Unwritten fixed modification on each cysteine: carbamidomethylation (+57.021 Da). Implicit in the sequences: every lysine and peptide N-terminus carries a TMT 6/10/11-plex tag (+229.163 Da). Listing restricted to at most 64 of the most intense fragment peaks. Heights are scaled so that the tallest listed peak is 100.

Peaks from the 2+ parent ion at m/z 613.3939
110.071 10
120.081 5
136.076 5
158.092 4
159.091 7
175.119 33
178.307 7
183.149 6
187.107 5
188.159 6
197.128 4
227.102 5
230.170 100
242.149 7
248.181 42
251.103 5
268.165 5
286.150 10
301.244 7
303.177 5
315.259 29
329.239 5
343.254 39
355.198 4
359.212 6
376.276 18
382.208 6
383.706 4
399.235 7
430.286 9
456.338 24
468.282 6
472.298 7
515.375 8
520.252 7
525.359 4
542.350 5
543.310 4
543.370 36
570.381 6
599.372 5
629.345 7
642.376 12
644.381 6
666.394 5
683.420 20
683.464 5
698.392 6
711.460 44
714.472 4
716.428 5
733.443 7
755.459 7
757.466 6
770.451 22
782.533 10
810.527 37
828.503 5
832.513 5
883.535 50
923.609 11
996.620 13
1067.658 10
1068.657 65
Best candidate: ILSPAVLQR
Probability correct: 0.99
Not ruled out: none found
Calculated monoisotopic mass: 1224.7757 Da; Precursor error: -2.0 ppm; Intensity explained: 59%; Bonds covered: 7 of 8; Protein match: Mannose-1-phosphate guanylyltransferase catalytic subunit beta (Gmppb, Q8BTZ7); Protein positions: 177-185; Taxon: Mus musculus; Measured neutral mass: 1224.773 Da
Annotation: 175.119 y1, 303.177 y2, 683.420 y6, 770.451 y7, 883.535 y8, 343.254 b1, 456.338 b2, 543.370 b3, 711.460 b5, 810.527 b6, 923.609 b7, 158.092 y1-NH3, 286.150 y2-NH3, 399.235 y3-NH3, 666.394 y6-NH3, 525.359 b3-H2O, 315.259 a1, 515.375 a3, 683.464 a5, 782.533 a6, 242.149 internal-LQ, 268.165 internal-PAV, 355.198 internal-SPAV, 230.170 whole tag

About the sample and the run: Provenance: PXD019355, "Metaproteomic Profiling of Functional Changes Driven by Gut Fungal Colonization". Taxon: Mus musculus. Sample details: material: jejunal tissue. Protease: trypsin. MS/MS on Orbitrap Fusion Lumos, fragmentation by HCD.